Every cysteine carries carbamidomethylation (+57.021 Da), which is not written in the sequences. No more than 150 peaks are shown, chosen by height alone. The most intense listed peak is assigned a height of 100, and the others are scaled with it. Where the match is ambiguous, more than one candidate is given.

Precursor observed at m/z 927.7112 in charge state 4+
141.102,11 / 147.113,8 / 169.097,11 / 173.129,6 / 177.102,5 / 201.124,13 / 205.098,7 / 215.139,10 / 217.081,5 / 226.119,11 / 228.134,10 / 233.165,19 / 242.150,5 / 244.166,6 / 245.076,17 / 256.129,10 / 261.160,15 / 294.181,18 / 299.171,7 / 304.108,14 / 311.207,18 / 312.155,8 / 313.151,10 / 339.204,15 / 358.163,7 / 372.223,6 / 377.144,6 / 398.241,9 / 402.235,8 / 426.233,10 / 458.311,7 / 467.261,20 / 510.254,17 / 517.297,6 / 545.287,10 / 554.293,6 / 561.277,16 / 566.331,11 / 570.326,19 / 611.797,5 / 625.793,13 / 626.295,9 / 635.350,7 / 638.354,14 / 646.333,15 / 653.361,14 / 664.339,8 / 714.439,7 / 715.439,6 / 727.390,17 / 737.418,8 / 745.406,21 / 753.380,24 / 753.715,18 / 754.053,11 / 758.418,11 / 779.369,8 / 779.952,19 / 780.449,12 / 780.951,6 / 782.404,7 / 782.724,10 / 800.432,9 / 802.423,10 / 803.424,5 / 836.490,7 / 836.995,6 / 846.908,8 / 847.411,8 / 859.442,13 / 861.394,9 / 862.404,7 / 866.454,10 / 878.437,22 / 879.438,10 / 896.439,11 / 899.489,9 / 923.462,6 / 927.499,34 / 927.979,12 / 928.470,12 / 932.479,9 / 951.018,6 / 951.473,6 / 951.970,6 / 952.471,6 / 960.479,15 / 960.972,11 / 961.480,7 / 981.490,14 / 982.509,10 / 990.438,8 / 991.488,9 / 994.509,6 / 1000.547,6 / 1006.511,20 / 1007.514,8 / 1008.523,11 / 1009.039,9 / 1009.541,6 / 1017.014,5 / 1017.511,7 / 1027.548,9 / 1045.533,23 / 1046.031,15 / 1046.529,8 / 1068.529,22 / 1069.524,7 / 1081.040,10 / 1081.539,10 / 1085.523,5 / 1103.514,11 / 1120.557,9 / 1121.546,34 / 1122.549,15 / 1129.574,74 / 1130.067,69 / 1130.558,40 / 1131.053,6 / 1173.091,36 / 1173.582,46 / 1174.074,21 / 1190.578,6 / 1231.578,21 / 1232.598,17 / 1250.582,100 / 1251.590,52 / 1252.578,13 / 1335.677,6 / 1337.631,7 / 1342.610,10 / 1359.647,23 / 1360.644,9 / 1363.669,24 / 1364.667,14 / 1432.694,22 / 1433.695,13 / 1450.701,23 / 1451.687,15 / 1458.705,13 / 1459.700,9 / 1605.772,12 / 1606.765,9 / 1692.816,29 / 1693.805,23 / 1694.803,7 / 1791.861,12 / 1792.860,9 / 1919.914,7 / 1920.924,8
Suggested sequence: FIFHTVGGFDEISPAGIQVSFVQYSDEVKSEFK (confident, 99%)
Modified residues: none; Molecular formula: C173H251N39O52; Monoisotopic mass: 3706.8195 Da; Error: -1.0 ppm; Explained intensity: 73%; Bond coverage: 29 of 32; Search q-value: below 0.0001; Source protein: Collagen alpha-1(XII) chain (COL12A1, F1N401); Observed mass: 3706.816 Da
Identified fragments:
1250.582: b(11)
1129.574: y(20)^2
1130.067: y(20)^2 13C
1251.590: b(11) 13C
1173.582: y(21)^2 13C
1173.091: y(21)^2
1121.546: b(10)
1692.816: y(14)
753.380: y(20)^3
1363.669: b(12)
1693.805: y(14) 13C
1359.647: y(11)
1450.701: b(13)
1045.533: y(18)^2
1068.529: y(9)
1432.694: b(13)-H2O
745.406: b(6)
1231.578: y(10)
1174.074: y(21)^2 13C2
467.261: internal-PAGIQ
1006.511: b(9)
233.165: a(2)
753.715: y(20)^3 13C
294.181: y(2)
245.076: internal-DE
727.390: b(6)-H2O
510.254: y(4)
561.277: b(10)^2
261.160: b(2)
960.479: y(16)^2
1122.549: b(10) 13C
646.333: b(5)
1046.031: y(18)^2 13C
339.204: internal-PAGI
638.354: y(5)
1364.667: b(12) 13C
981.490: y(8)
1458.705: y(12)
625.793: b(11)^2
1433.695: b(13)-H2O 13C
859.442: b(8)
201.124: internal-TV
1605.772: y(13)
1791.861: y(15)
566.331: internal-PAGIQV
1103.514: b(10)-H2O
169.097: internal-PA
754.053: y(20)^3 13C2
896.439: y(15)^2
1008.523: b(19)^2
226.119: internal-PAG
141.102: internal-PA-CO
960.972: y(16)^2 13C
313.151: internal-SPAG
1081.539: y(19)^2 13C
545.287: b(4)
256.129: internal-SPA
866.454: y(7)
1342.610: y(11)-NH3
228.134: internal-QV
1081.040: y(19)^2
802.423: b(7)
1120.557: y(20)-H2O^2
1792.860: y(15) 13C
1360.644: y(11) 13C
626.295: b(11)^2 13C
1606.765: y(13) 13C
1459.700: y(12) 13C
398.241: internal-GIQV
1920.924: y(16) 13C
847.411: y(14)^2 13C
147.113: y(1)
1046.529: y(18)^2 13C2
737.418: y(6)
846.908: y(14)^2
1007.514: b(9) 13C
299.171: internal-GIQ
782.404: y(21)^3
961.480: y(16)^2 13C2
1017.511: y(17)^2 13C
205.098: internal-GF
1919.914: y(16)
1069.524: y(9) 13C
358.163: internal-DEI
1694.803: y(14) 13C2
377.144: internal-GGFD
951.970: y(16)-H2O^2 13C
923.462: prec-NH3^4
952.471: y(16)-H2O^2 13C2
1335.677: a(12)
951.473: y(16)-H2O^2
173.129: internal-TV-CO
803.424: b(7) 13C
177.102: internal-GF-CO
242.150: internal-IQ
1017.014: y(17)^2
217.081: internal-SE

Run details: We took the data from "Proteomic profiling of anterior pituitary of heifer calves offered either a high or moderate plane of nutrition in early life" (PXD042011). Sample from Bos taurus. The sample: material: anterior pituitary; time: 21 weeks of age. Digestion of the proteins employed trypsin. Mass spectrometer: Q Exactive HF. Fragmentation method: HCD.